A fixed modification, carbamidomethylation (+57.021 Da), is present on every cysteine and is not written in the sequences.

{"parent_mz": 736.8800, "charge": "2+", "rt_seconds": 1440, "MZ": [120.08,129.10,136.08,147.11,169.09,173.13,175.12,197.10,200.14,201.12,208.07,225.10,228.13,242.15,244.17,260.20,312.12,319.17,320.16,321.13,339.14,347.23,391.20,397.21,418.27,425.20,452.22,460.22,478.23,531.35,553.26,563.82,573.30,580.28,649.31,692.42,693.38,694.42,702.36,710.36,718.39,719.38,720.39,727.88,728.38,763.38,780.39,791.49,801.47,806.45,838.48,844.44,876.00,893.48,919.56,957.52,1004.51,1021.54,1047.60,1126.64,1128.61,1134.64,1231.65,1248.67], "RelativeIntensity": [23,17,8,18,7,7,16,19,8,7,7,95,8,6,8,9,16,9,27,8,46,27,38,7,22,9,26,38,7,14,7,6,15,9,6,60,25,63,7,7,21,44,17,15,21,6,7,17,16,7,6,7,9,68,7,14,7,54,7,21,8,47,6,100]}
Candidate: SHNLQSIFNIGSR (0.90)
Mods: none; Elemental formula: C63H101N21O20; Calculated monoisotopic mass: 1471.7532 Da; Error: -5.2 ppm; Intensity explained: 51%; Species: Homo sapiens; Observed mass: 1471.745 Da
Labelled peaks:
ion	m/z
y11	1248.67
b2	225.10
y8	893.48
y9	1021.54
y10	1134.64
b3	339.14
b4	452.22
y6	693.38
immonium F	120.08
p-H2O^2 M+1	728.38
a2	197.10
y1	175.12
p-H2O^2	727.88
y3	319.17
b5	580.28
NL-CO internal	200.14
b3-H2O	321.13
NL internal	228.13
y9-NH3	1004.51
y7	806.45
SI-CO internal	173.13
b7	780.39
SI internal	201.12
LQ internal	242.15
b7-NH3	763.38
y11-NH3	1231.65
b6-H2O	649.31

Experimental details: In terms of species, the sample is from Homo sapiens. Sample details: run type: fraction series; strain: HEK293; material: cells; fraction: 18. The technique used to fragment the peptides was HCD.